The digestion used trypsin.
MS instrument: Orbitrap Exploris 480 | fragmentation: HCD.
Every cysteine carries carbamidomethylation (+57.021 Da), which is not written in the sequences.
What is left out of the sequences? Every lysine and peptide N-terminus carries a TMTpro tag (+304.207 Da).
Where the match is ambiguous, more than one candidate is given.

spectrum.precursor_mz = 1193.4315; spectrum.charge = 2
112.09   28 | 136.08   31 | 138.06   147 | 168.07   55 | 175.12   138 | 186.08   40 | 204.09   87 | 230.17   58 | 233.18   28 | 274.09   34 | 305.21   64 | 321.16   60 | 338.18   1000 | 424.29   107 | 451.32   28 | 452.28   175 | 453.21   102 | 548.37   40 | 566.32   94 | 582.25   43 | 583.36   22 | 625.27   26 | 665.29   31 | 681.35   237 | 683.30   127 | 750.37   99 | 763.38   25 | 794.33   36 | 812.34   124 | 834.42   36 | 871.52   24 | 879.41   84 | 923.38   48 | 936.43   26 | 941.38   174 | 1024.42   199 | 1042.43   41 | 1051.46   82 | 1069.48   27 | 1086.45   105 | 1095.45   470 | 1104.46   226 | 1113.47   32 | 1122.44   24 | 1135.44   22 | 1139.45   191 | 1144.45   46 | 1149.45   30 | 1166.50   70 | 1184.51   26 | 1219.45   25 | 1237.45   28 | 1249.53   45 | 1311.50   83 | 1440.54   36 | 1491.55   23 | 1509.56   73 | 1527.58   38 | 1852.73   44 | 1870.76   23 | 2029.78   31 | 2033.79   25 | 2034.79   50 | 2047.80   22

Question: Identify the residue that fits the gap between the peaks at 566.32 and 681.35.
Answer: Measured gap 115.03 versus residue mass 115.03: a match to aspartate (D).

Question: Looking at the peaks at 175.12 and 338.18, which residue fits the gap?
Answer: The spacing of 163.06 matches tyrosine (Y), whose residue mass is 163.06.

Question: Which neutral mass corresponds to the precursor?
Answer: With 1.00728 as the proton mass, (m/z − 1.00728) × 2 = 2384.848 Da.

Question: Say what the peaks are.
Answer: 175.12: y1 +R | 338.18: y2 +Y | 453.21: y3 +D | 582.25: y4 +E | 683.30: y5 +T | 812.34: y6 +E | 941.38: y7 +E | 452.28: b1 +F | 566.32: b2 +N | 681.35: b3 +D | 1149.45: b7 | 321.16: y2-NH3 | 665.29: y5-H2O | 794.33: y6-H2O | 923.38: y7-H2O | 1024.42: y8-H3PO4 | 1139.45: y9-H3PO4 | 1311.50: y11-H3PO4 | 1440.54: y12-H3PO4 | 750.37: b4-H3PO4 | 879.41: b5-H3PO4 | 936.43: b6-H3PO4 | 1051.46: b7-H3PO4 | 1166.50: b8-H3PO4 | 424.29: a1 | 1144.45: precursor-H3PO4 2+ | 112.09: immonium R-NH3 | 136.08: immonium Y | 305.21: intact tag

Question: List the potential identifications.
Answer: FNDS[+79.9663]EGDDT[+79.9663]EETEDYR
Estimated confidence: 98%

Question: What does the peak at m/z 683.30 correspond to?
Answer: At m/z 683.30: y5, corresponding to the last 5 residues (TEDYR), charge 1+.